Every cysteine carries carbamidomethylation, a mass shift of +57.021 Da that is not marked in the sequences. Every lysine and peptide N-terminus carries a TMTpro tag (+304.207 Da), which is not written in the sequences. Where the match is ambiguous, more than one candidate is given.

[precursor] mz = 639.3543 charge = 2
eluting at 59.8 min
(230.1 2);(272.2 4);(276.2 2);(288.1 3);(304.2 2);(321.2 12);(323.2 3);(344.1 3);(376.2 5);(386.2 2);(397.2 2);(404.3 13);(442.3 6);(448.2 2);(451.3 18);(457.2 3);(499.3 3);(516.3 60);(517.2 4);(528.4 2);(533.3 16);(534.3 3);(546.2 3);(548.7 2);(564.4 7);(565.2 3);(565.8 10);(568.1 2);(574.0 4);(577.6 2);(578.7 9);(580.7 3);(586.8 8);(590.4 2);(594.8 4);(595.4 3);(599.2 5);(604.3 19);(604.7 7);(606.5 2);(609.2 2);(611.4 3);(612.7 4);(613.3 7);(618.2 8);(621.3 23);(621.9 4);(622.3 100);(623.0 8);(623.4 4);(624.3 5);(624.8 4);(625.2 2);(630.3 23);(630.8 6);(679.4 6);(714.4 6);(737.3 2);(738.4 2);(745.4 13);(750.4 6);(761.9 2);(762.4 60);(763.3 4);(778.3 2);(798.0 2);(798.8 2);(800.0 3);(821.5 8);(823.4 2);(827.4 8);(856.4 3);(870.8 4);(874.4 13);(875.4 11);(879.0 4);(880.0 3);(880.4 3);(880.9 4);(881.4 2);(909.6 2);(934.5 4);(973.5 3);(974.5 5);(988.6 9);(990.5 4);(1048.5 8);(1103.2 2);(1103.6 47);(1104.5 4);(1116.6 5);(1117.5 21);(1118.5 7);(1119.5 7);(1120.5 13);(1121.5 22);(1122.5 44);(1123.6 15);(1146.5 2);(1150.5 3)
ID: VEGGDLLDR
Probability correct: 0.99
PTMs: only the fixed ones; Elemental formula: C48[13C]7H93N13[15N]2O19; Theoretical neutral mass: 1276.6948 Da; Share of listed intensity explained: 34%; Cleavages seen: 6 of 8; Species: Streptomyces formicae; Precursor neutral mass: 1276.694 Da; Order taken from the database: G4-D5
Peak identities: 272.2 (y2-H2O), 376.2 (a1), 386.2 (y3-NH3), 404.3 (b1), 499.3 (y4-NH3), 516.3 (y4), 517.2 (y4 M+1), 533.3 (b2), 534.3 (b2 M+1), 590.4 (b3), 613.3 (y5-H2O), 630.3 (prec-H2O++), 745.4 (y7), 762.4 (b5), 763.3 (b5 M+1), 856.4 (y8-H2O), 874.4 (y8), 988.6 (b7), 1103.6 (b8), 1104.5 (b8 M+1)

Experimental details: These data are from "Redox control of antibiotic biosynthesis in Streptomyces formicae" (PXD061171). The sample derives from Streptomyces formicae. Sample details: material: whole-cell biomass; medium: SFM agar; time: 5 days growth. The protease used was trypsin. Fragmentation was carried out by CID, with Orbitrap Eclipse as the instrument. Fragment tolerance: 0.5 m/z.